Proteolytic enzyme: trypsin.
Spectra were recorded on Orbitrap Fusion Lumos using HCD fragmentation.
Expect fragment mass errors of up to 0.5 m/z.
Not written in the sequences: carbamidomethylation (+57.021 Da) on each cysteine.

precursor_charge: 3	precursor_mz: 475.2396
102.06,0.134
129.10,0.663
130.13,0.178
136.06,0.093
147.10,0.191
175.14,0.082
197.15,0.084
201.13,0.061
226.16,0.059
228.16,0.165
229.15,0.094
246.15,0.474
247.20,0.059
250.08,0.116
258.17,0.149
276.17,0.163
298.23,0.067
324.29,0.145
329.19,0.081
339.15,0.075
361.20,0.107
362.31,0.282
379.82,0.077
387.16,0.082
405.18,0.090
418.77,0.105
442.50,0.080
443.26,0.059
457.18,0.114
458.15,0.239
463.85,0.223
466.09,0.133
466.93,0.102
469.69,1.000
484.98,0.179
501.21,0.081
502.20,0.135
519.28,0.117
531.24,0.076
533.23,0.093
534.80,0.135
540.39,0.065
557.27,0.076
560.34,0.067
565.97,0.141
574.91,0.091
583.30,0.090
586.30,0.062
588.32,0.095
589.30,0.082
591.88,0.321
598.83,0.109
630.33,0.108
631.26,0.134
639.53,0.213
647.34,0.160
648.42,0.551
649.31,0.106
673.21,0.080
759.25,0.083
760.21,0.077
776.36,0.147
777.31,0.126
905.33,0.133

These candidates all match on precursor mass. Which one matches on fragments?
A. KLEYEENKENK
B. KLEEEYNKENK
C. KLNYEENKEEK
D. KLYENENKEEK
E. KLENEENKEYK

C

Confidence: 99%
Ion assignments: {"y1-H2O": 129.10, "immonium Y": 136.06, "y1": 147.10, "y2-H2O": 258.17, "y2": 276.17, "y5 2+": 324.29, "b3-NH3": 339.15, "y6-H2O 2+": 379.82, "y3-H2O": 387.16, "y3": 405.18, "b8-H2O 2+ or b4-H2O": 501.21, "b4": 519.28, "y4": 533.23, "y8 2+": 534.80, "b9-H2O 2+": 565.97, "b9 2+": 574.91, "y9 2+": 591.88, "b10 2+ or y10-H2O 2+": 639.53, "y5": 647.34, "y10 2+ or b5": 648.42, "y6": 776.36, "y7": 905.33}